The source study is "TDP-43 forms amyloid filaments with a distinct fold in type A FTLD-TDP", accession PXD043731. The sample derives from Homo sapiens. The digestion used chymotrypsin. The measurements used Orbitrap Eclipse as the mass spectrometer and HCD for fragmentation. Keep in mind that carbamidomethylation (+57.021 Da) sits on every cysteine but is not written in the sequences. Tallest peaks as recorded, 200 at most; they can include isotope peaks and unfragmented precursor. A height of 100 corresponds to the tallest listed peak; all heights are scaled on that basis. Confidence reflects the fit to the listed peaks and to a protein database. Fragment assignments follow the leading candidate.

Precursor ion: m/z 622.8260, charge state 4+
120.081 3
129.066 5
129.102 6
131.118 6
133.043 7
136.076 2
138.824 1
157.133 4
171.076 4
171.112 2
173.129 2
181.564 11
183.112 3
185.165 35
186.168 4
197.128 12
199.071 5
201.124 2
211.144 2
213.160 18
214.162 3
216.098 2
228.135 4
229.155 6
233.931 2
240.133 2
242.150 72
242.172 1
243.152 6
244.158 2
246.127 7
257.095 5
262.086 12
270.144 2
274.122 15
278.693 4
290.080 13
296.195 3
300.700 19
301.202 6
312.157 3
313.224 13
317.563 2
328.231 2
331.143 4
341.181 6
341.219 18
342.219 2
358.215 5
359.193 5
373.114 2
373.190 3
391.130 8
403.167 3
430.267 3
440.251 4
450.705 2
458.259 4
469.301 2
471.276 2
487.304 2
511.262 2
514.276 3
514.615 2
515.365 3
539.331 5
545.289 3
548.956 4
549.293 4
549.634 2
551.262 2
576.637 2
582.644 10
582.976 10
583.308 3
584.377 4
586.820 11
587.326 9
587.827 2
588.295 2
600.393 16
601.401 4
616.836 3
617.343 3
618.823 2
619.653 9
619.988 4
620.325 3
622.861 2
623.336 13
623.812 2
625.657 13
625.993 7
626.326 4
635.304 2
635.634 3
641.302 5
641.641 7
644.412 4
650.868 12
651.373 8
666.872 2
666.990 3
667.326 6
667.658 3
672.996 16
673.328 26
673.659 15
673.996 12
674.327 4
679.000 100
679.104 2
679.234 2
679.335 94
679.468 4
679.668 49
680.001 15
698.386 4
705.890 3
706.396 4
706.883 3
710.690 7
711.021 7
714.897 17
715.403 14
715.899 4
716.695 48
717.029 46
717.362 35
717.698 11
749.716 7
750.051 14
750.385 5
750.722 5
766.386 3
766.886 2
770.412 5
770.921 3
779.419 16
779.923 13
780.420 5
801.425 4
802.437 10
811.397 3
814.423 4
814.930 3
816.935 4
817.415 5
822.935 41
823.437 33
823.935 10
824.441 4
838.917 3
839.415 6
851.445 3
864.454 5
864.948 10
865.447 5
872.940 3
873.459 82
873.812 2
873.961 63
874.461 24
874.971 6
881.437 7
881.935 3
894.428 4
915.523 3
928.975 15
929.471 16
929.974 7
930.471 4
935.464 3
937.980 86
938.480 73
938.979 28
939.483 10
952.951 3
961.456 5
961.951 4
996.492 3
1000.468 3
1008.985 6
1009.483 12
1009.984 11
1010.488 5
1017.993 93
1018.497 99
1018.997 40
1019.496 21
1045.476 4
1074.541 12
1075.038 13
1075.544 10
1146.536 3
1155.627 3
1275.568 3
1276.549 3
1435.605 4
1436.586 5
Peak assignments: 600.393 = y5; 300.700 = y5++; 358.215 = y6++ +D; 586.820 = y10++; 650.868 = y11++ +K; 714.897 = y12++ +Q; 779.419 = y13++ +E; 822.935 = y14++ +S; 548.956 = y14+++; 873.459 = y15++ +T; 582.644 = y15+++; 937.980 = y16++ +E; 625.657 = y16+++; 1017.993 = y17++ +C; 679.000 = y17+++; 1074.541 = y18++ +I; 716.695 = y18+++; 749.716 = y19+++ +V; 129.066 = b2 +GA; 242.150 = b3 +L; 341.219 = b4 +V; 698.386 = y6-NH3; 705.890 = y12-H2O++; 770.412 = y13-H2O++; 814.423 = y14-NH3++; 864.454 = y15-H2O++; 864.948 = y15-NH3++; 928.975 = y16-H2O++; 1008.985 = y17-H2O++; 1009.483 = y17-NH3++; 313.224 = a4; 185.165 = int. LV-CO; 213.160 = int. LV; 216.098 = int. TN; 228.135 = int. NL; 246.127 = int. IC-CO; 262.086 = int. CE-CO; 274.122 = int. IC; 290.080 = int. CE; 373.114 = int. CET-H2O; 373.190 = int. VIC; 391.130 = int. CET; 469.301 = int. VGRR; 133.043 = imm C(cam); 186.168 = int. LV-CO isotope; 214.162 = int. LV isotope; 243.152 = b3 isotope; 244.158 = b3 2nd isotope; 301.202 = y5++ isotope; 342.219 = b4 isotope; 549.293 = y14+++ isotope; 582.976 = y15+++ isotope; 583.308 = y15+++ 2nd isotope; 587.326 = y10++ isotope; 587.827 = y10++ 2nd isotope; 601.401 = y5 isotope; 625.993 = y16+++ isotope; 626.326 = y16+++ 2nd isotope; 651.373 = y11++ isotope; 679.335 = y17+++ isotope; 679.668 = y17+++ 2nd isotope; 680.001 = y17+++ 3rd isotope; 706.396 = y12-H2O++ isotope; 715.403 = y12++ isotope; 715.899 = y12++ 2nd isotope; 717.029 = y18+++ isotope; 717.362 = y18+++ 2nd isotope; 717.698 = y18+++ 3rd isotope; 750.051 = y19+++ isotope; 750.385 = y19+++ 2nd isotope; 750.722 = y19+++ 3rd isotope; 779.923 = y13++ isotope; 780.420 = y13++ 2nd isotope; 814.930 = y14-NH3++ isotope; 823.437 = y14++ isotope; 823.935 = y14++ 2nd isotope; 824.441 = y14++ 3rd isotope; 865.447 = y15-NH3++ isotope; 873.961 = y15++ isotope; 874.461 = y15++ 2nd isotope; 874.971 = y15++ 3rd isotope; 929.471 = y16-H2O++ isotope; 929.974 = y16-H2O++ 2nd isotope; 930.471 = y16-H2O++ 3rd isotope; 938.480 = y16++ isotope; 938.979 = y16++ 2nd isotope; 939.483 = y16++ 3rd isotope; 1009.984 = y17-NH3++ isotope; 1010.488 = y17-NH3++ 2nd isotope; 1018.497 = y17++ isotope; 1018.997 = y17++ 2nd isotope; 1019.496 = y17++ 3rd isotope; 1075.038 = y18++ isotope; 1075.544 = y18++ 2nd isotope
Rank 1: GALVICETSEQKTNLEDVGRRL
Conf.: secure, 99%
PTMs: only the fixed ones
Elemental formula: C103H178N32O37S
Calculated mass: 2487.2751 Da
Precursor mass error: -0.1 ppm
Matched intensity: 80%
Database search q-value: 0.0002
Protein: Elongation factor Ts, mitochondrial (TSFM, P43897)
Location: 235-256
Species: Homo sapiens
Order not shown by the fragments: G1-A2, T13-E16, V18-L22